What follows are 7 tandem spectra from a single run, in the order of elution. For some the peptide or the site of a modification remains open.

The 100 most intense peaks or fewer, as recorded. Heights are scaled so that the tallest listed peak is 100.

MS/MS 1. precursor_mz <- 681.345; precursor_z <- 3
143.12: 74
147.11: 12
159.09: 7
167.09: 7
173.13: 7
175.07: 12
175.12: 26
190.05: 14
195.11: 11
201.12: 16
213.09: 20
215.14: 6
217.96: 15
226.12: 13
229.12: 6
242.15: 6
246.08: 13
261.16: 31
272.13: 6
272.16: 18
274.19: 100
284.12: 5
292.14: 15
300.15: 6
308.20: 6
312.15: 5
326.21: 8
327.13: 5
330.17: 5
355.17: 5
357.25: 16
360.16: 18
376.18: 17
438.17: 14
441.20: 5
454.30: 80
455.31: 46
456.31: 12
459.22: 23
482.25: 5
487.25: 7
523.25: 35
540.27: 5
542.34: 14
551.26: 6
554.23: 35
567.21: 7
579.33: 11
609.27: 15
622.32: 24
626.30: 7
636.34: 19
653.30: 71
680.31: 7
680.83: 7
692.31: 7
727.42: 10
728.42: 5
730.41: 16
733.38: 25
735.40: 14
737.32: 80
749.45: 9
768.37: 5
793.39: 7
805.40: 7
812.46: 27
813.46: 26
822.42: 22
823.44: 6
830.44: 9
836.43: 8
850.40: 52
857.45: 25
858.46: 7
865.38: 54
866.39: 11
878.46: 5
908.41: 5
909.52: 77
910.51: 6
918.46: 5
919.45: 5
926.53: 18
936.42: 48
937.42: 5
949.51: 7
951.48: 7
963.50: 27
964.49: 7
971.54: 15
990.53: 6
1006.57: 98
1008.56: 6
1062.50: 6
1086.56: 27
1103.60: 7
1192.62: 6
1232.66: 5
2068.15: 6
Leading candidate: [Carbamidomethyl]-LEGDHQLLQESLVFDNK (prob. 0.70)
Peak annotations: 147.11 y(1)+; 261.16 y(2)+; 376.18 y(3)+; 523.25 y(4)+; 622.32 y(5)+; 735.40 y(6)+; 822.42 y(7)+; 951.48 y(8)+; 540.27 y(9)++; 1192.62 y(10)+; 300.15 b(2)+; 609.27 b(5)+; 737.32 b(6)+; 850.40 b(7)+; 963.50 b(8)+; 482.25 b(8)++; 805.40 y(7)-NH3+; 1062.50 y(9)-NH3+; 360.16 b(6)-H2O++; 143.12 a(1)+; 272.16 a(2)+; 438.17 internal-GDHQ

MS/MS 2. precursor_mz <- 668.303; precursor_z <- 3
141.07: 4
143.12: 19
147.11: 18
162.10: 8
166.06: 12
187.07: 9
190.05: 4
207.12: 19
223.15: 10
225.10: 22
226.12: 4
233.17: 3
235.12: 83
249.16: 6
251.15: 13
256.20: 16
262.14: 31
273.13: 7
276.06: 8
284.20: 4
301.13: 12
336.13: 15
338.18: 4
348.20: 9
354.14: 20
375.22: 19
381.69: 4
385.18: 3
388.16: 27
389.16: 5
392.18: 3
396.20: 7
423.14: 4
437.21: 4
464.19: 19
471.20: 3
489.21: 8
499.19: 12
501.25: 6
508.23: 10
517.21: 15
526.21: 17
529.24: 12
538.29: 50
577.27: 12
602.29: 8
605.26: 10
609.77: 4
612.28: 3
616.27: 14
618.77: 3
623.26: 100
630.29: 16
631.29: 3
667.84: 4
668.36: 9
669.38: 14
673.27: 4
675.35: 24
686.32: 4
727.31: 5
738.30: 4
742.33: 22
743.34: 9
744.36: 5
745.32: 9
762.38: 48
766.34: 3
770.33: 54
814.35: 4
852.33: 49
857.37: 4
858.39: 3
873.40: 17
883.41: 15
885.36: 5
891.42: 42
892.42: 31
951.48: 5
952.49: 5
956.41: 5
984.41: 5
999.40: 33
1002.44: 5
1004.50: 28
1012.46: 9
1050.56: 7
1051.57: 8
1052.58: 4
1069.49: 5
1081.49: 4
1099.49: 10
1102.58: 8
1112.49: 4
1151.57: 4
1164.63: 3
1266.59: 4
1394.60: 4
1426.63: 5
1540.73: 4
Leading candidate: [Carbamyl]-ADPHLC[Carbamidomethyl]DFLESHYLDK (prob. 0.70)
Peak annotations: 147.11 y(1)+; 262.14 y(2)+; 375.22 y(3)+; 538.29 y(4)+; 675.35 y(5)+; 338.18 y(5)++; 762.38 y(6)+; 381.69 y(6)++; 891.42 y(7)+; 1004.50 y(8)+; 1151.57 y(9)+; 1266.59 y(10)+; 1426.63 y(11)+; 630.29 y(15)+++; 464.19 b(4)+; 577.27 b(5)+; 852.33 b(7)+; 999.40 b(8)+; 1112.49 b(9)+; 744.36 y(6)-H2O+; 873.40 y(7)-H2O+; 437.21 y(7)-H2O++; 336.13 internal-ESH-H2O; 348.20 internal-PHL; 354.14 internal-ESH; 388.16 internal-SHY; 392.18 internal-YLD; 423.14 internal-C[Carbamidomethyl]DF; 501.25 internal-SHYL; 517.21 internal-ESHY; 526.21 internal-HLC[Carbamidomethyl]D; 623.26 internal-PHLC[Carbamidomethyl]D; 770.33 internal-PHLC[Carbamidomethyl]DF

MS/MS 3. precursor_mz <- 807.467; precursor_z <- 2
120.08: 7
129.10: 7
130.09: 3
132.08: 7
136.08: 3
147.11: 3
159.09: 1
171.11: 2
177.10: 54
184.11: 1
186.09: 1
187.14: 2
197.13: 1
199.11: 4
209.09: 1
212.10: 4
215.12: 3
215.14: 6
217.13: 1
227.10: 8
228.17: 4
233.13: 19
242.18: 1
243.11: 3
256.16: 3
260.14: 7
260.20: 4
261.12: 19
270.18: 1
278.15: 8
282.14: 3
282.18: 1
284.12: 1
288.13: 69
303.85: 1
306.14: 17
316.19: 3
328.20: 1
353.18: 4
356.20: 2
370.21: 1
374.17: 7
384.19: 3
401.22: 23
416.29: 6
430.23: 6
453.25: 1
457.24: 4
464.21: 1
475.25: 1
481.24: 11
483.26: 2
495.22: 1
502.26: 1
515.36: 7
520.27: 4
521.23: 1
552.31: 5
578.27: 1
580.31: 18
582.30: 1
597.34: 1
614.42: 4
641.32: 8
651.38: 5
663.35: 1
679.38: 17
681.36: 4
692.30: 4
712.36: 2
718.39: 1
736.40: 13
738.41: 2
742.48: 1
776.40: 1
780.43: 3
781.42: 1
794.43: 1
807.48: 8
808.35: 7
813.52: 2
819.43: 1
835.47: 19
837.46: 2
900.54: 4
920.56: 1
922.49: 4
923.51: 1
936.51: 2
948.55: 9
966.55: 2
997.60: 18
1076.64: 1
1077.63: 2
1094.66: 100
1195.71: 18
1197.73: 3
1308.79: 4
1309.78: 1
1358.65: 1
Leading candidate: [Carbamidomethyl]-FTITPPSAQVVGVLK (prob. 0.75)
Peak annotations: 147.11 y(1)+; 260.20 y(2)+; 416.29 y(4)+; 515.36 y(5)+; 614.42 y(6)+; 742.48 y(7)+; 813.52 y(8)+; 900.54 y(9)+; 997.60 y(10)+; 1094.66 y(11)+; 1195.71 y(12)+; 1308.79 y(13)+; 306.14 b(2)+; 520.27 b(4)+; 129.10 y(1)-H2O+; 130.09 y(1)-NH3+; 242.18 y(2)-H2O+; 1076.64 y(11)-H2O+; 1077.63 y(11)-NH3+; 288.13 b(2)-H2O+; 401.22 b(3)-H2O+; 502.26 b(4)-H2O+; 177.10 a(1)+; 278.15 a(2)+; 171.11 internal-TP-CO; 187.14 internal-TI-CO; 197.13 internal-TI-H2O; 199.11 internal-TP; 215.14 internal-TI; 256.16 internal-VVG; 270.18 internal-GVL; 282.14 internal-PPS; 316.19 internal-TIT; 353.18 internal-PPSA; 384.19 internal-PSAQ; 481.24 internal-PPSAQ; 483.26 internal-PSAQV; 580.31 internal-PPSAQV; 120.08 F immonium

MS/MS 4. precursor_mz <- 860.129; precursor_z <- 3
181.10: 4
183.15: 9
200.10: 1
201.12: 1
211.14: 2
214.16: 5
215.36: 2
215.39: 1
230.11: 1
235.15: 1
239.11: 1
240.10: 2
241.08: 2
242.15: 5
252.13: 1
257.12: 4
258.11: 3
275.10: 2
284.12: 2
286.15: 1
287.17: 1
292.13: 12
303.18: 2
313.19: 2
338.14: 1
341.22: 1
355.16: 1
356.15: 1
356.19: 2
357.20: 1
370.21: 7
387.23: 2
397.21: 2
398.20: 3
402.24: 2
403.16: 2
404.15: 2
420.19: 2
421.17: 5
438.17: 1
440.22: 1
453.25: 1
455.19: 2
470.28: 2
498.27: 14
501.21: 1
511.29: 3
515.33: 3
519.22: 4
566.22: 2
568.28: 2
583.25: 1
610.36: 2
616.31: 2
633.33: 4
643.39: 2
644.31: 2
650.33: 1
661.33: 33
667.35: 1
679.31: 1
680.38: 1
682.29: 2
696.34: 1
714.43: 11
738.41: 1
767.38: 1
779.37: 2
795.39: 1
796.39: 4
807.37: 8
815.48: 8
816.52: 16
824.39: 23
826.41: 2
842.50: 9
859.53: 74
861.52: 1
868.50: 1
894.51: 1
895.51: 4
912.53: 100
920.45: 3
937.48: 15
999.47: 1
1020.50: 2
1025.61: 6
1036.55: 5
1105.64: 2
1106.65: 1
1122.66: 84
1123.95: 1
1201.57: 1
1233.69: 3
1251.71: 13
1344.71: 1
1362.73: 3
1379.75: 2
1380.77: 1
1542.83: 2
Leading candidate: [Carbamidomethyl]-LAQQYYLVYQEPIPTAQLVQR (prob. 0.75)
Peak annotations: 303.18 y(2)+; 402.24 y(3)+; 515.33 y(4)+; 643.39 y(5)+; 714.43 y(6)+; 815.48 y(7)+; 912.53 y(8)+; 1025.61 y(9)+; 1122.66 y(10)+; 1251.71 y(11)+; 1379.75 y(12)+; 1542.83 y(13)+; 242.15 b(2)+; 370.21 b(3)+; 498.27 b(4)+; 661.33 b(5)+; 824.39 b(6)+; 937.48 b(7)+; 1036.55 b(8)+; 286.15 y(2)-NH3+; 894.51 y(8)-H2O+; 895.51 y(8)-NH3+; 1105.64 y(10)-NH3+; 1233.69 y(11)-H2O+; 1362.73 y(12)-NH3+; 644.31 b(5)-NH3+; 807.37 b(6)-NH3+; 920.45 b(7)-NH3+; 214.16 a(2)+; 633.33 a(5)+; 796.39 a(6)+; 183.15 internal-PI-CO; 200.10 internal-AQ; 211.14 internal-PI; 230.11 internal-QE-CO; 240.10 internal-QE-H2O; 257.12 internal-QQ; 258.11 internal-QE; 292.13 internal-QY; 313.19 internal-AQL; 341.22 internal-QLV; 355.16 internal-QEP; 398.20 internal-PTAQ; 403.16 internal-YQE-H2O; 420.19 internal-QQY; 421.17 internal-YQE; 440.22 internal-YYL; 455.19 internal-QYY; 511.29 internal-PTAQL; 568.28 internal-QYYL; 583.25 internal-QQYY; 610.36 internal-PTAQLV

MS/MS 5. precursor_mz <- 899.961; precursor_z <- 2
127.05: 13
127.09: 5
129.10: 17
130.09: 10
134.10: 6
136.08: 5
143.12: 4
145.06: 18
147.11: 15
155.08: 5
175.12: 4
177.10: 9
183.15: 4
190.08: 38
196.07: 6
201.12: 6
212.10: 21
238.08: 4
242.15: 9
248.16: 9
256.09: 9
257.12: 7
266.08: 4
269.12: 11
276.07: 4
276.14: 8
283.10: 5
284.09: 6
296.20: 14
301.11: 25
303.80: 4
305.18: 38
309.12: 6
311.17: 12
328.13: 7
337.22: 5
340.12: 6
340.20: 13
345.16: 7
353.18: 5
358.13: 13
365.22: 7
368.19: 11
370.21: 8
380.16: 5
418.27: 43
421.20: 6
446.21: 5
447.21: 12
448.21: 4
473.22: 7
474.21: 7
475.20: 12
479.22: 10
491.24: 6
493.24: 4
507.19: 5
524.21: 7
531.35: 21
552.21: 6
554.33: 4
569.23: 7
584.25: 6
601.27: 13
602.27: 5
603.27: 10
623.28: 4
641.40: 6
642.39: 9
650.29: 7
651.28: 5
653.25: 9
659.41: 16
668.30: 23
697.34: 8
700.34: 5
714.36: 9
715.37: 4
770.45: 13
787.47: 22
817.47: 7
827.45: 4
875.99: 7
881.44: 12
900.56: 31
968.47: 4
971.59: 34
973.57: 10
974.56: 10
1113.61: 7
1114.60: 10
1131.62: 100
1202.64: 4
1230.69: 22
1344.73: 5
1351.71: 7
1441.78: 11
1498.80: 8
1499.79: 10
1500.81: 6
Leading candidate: [Carbamidomethyl]-DQGPNVC[Carbamidomethyl]ALQQILGTK (prob. 0.30); D[Carbamidomethyl]QGPNVC[Carbamidomethyl]ALQQILGTK (prob. 0.25)
Peak annotations for the leading candidate: 147.11 y(1)+; 248.16 y(2)+; 305.18 y(3)+; 418.27 y(4)+; 531.35 y(5)+; 659.41 y(6)+; 787.47 y(7)+; 971.59 y(9)+; 1131.62 y(10)+; 1230.69 y(11)+; 1344.73 y(12)+; 1441.78 y(13)+; 1498.80 y(14)+; 301.11 b(2)+; 358.13 b(3)+; 569.23 b(5)+; 668.30 b(6)+; 129.10 y(1)-H2O+; 130.09 y(1)-NH3+; 641.40 y(6)-H2O+; 642.39 y(6)-NH3+; 770.45 y(7)-NH3+; 1113.61 y(10)-H2O+; 1114.60 y(10)-NH3+; 283.10 b(2)-H2O+; 284.09 b(2)-NH3+; 340.12 b(3)-H2O+; 552.21 b(5)-NH3+; 650.29 b(6)-H2O+; 651.28 b(6)-NH3+; 145.06 a(1)+; 127.09 internal-GP-CO; 155.08 internal-GP; 212.10 internal-PN; 242.15 internal-LQ; 257.12 internal-QQ; 269.12 internal-GPN; 311.17 internal-PNV; 345.16 internal-C[Carbamidomethyl]AL; 368.19 internal-GPNV; 370.21 internal-LQQ; 473.22 internal-C[Carbamidomethyl]ALQ; 1499.79 y(14)+ iso1; 1500.81 y(14)+ iso2

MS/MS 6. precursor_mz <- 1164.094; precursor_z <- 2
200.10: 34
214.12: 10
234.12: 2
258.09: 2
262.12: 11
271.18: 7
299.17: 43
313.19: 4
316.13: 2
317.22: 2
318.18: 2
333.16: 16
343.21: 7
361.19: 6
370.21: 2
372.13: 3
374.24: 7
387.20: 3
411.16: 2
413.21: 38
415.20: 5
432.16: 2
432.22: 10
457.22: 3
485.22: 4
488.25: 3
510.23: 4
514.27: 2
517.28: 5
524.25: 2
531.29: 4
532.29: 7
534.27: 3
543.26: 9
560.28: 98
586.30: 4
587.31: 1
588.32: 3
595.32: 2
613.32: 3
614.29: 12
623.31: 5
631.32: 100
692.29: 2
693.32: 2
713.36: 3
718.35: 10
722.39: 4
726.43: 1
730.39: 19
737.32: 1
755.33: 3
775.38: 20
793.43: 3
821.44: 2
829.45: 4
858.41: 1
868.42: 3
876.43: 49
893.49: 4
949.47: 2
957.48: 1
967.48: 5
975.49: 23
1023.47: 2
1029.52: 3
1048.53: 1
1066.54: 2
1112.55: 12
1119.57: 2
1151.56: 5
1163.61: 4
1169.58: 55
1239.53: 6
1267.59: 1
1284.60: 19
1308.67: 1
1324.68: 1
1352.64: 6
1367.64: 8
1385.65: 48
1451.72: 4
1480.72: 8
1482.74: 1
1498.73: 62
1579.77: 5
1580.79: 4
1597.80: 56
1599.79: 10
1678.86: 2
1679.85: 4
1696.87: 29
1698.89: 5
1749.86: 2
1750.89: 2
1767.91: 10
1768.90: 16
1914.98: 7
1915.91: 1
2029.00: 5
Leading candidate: [Carbamyl]-GVVNFAVVITDGHVTGSPC[Carbamidomethyl]GGIK (prob. 0.90)
Peak annotations: 317.22 y(3)+; 374.24 y(4)+; 534.27 y(5)+; 718.35 y(7)+; 775.38 y(8)+; 876.43 y(9)+; 975.49 y(10)+; 1112.55 y(11)+; 1169.58 y(12)+; 1284.60 y(13)+; 1385.65 y(14)+; 1498.73 y(15)+; 1597.80 y(16)+; 1767.91 y(18)+; 1914.98 y(19)+; 200.10 b(2)+; 299.17 b(3)+; 413.21 b(4)+; 560.28 b(5)+; 631.32 b(6)+; 730.39 b(7)+; 829.45 b(8)+; 1696.87 b(17)+; 858.41 y(9)-H2O+; 957.48 y(10)-H2O+; 1151.56 y(12)-H2O+; 1367.64 y(14)-H2O+; 1480.72 y(15)-H2O+; 1750.89 y(18)-NH3+; 949.47 y(19)-NH3++; 543.26 b(5)-NH3+; 613.32 b(6)-H2O+; 614.29 b(6)-NH3+; 713.36 b(7)-NH3+; 1678.86 b(17)-H2O+; 1679.85 b(17)-NH3+; 271.18 a(3)+; 532.29 a(5)+; 214.12 internal-VN; 234.12 internal-NF-CO; 258.09 internal-PC[Carbamidomethyl]; 262.12 internal-NF; 313.19 internal-VVN; 318.18 internal-FAV; 333.16 internal-NFA; 361.19 internal-VNF; 372.13 internal-PC[Carbamidomethyl]GG; 411.16 internal-TDGH; 432.22 internal-VNFA; 485.22 internal-PC[Carbamidomethyl]GGI; 1768.90 y(18)+ iso1

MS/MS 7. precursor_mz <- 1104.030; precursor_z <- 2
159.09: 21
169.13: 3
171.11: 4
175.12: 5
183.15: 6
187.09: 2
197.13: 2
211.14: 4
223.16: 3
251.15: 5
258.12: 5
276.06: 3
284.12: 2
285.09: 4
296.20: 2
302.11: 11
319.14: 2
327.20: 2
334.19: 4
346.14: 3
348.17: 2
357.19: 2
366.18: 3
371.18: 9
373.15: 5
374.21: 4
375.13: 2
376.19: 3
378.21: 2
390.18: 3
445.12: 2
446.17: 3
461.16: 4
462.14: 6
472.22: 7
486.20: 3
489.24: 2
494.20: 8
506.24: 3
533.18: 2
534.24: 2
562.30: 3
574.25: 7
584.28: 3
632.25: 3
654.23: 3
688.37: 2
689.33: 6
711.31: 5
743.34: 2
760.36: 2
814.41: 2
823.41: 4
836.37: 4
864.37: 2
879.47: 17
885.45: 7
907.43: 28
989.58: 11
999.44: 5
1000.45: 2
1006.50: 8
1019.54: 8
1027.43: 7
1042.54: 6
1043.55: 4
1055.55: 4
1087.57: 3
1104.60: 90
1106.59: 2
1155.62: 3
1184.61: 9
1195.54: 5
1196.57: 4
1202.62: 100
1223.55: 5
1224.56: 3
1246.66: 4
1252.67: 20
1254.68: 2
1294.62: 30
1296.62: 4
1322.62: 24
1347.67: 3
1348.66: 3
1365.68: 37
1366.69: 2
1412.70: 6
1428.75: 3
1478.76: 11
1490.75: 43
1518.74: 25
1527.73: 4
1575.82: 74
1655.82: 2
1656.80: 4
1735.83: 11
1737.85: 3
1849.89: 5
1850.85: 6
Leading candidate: unidentified

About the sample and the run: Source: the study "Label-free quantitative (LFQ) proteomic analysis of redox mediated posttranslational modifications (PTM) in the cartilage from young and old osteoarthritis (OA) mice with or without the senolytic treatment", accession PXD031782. The sample under study is from Mus musculus. Experimental condition: strain: C57BL/6; material: knee joint cartilage; health: osteoarthritis (anterior cruciate ligament transection). The digesting enzyme was trypsin. Measurements were performed with Q Exactive HF as the instrument.